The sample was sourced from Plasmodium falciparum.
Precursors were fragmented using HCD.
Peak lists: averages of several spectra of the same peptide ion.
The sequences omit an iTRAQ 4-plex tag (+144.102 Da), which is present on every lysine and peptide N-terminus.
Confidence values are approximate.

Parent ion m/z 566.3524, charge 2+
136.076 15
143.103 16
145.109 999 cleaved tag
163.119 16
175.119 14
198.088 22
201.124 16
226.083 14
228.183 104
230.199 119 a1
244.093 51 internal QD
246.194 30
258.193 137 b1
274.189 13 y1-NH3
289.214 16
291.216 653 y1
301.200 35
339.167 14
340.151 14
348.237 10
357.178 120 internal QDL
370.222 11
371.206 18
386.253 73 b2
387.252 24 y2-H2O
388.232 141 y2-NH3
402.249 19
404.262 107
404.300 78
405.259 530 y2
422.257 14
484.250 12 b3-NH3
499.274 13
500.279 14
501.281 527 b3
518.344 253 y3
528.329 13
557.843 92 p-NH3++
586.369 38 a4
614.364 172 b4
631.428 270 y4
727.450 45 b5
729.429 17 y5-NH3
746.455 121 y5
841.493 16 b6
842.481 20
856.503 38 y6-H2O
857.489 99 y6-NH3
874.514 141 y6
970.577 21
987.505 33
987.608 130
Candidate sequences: {"IQDLINK": "firm"}
Modified residues: only the fixed ones
Elemental formula: C45[13C]6H90N12[15N]2O14
Monoisotopic mass: 1130.6903 Da